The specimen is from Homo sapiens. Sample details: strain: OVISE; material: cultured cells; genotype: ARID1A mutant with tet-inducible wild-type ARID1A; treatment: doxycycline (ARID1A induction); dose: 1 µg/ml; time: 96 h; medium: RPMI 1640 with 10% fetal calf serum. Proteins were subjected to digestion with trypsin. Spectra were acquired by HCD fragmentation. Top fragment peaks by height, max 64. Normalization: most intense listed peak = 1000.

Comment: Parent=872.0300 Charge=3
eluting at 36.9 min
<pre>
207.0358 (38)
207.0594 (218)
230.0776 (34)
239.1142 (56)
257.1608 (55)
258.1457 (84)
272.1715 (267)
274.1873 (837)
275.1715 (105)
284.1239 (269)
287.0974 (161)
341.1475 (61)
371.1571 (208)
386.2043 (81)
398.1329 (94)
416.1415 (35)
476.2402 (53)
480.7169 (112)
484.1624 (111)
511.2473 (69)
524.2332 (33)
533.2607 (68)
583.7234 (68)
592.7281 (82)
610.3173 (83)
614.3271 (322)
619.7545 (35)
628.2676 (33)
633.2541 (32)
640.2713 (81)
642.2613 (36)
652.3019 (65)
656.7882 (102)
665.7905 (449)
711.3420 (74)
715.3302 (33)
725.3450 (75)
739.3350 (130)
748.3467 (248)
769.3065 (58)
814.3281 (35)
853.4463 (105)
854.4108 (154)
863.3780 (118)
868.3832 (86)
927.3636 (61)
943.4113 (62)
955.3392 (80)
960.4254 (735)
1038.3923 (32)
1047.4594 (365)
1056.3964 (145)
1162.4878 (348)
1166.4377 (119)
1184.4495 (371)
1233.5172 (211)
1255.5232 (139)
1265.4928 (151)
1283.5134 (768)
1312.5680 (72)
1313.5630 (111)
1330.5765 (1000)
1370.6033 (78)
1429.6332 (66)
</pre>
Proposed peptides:
1) GGGDEESGEHTQVPADSPDSQEEQK as its M+1 isotope | 90%
Modified residues: none
Monoisotopic mass: 2612.0746 Da
Share of listed intensity explained: 69%
Bond coverage: 14 of 24
Measured neutral mass: 2613.068 Da (M+1 peak)
Residues the ladder does not order: G1-D4, E6-H10, S20-Q21, Q24-K25
Fragment ions: 230.08 = internal-GGD, 239.11 = internal-HT, 257.16 = y2-H2O, 258.15 = y2-NH3, 275.17 = y2, 284.12 = internal-PAD, 287.10 = b4, 371.16 = internal-PADS, 386.20 = y3-H2O, 398.13 = b5-H2O, 416.14 = b5, 480.72 = y8^2, 524.23 = y9^2, 533.26 = y4, 583.72 = b12-H2O^2, 592.73 = b12^2, 633.25 = b13-H2O^2, 642.26 = b13^2, 656.79 = y12-H2O^2, 665.79 = y12^2, 715.33 = y13^2, 748.35 = y6, 863.38 = y7, 955.34 = b10, 960.43 = y8, 1047.46 = y9, 1056.40 = b11, 1162.49 = y10, 1166.44 = b12-H2O, 1184.45 = b12, 1233.52 = y11, 1255.52 = a13, 1265.49 = b13-H2O, 1283.51 = b13, 1312.57 = y12-H2O, 1313.56 = y12-NH3, 1330.58 = y12, 1429.63 = y13